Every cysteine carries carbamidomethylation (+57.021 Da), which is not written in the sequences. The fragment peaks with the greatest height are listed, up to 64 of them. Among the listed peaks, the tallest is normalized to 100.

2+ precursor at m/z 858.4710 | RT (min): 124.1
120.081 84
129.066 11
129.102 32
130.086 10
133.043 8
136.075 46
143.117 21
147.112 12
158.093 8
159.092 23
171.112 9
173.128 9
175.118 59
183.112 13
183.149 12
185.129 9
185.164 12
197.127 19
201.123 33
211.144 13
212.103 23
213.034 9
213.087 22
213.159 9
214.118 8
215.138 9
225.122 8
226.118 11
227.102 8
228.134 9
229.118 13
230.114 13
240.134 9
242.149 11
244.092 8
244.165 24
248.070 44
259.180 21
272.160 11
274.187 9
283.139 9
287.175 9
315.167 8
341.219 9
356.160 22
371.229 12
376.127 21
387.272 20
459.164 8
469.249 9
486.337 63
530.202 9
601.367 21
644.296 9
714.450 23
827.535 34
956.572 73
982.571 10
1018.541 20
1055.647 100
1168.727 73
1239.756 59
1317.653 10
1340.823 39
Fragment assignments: y1 +R at 175.118; y2 +V at 274.187; y3 +I at 387.272; y4 +V at 486.337; y5 +D at 601.367; y6 +L at 714.450; y7 +I at 827.535; y8 +E at 956.572; y9 +V at 1055.647; y10 +L at 1168.727; y11 +A at 1239.756; y12 +T at 1340.823; b2 +SC at 248.070; b3 +Q at 376.127; y1-NH3 at 158.093; b4-H2O at 459.164; b5-H2O at 530.202; int(AL) at 185.129; int(LV-CO) at 185.164; int(VE-CO) at 201.123; int(QT-H2O) at 212.103; int(LV) at 213.159; int(VE) at 229.118; int(QT) at 230.114; immonium C(cam) at 133.043
Plausible peptides:
  SCQTALVEILDVIVR	0.99
Molecular formula: C74H130N20O24S
Monoisotopic mass: 1714.9288 Da
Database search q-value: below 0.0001
Protein's organism: Homo sapiens

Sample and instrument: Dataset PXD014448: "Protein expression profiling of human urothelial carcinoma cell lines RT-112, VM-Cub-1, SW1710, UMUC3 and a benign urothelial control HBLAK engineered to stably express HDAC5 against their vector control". The biological material was derived from Homo sapiens. Experimental condition: strain: UM-UC-3; material: cultured cells; genotype: empty vector control; health: urothelial carcinoma; medium: DMEM GlutaMAX with 10% fetal calf serum. The proteins were cleaved with trypsin. Precursors were fragmented using HCD; instrument: Q Exactive.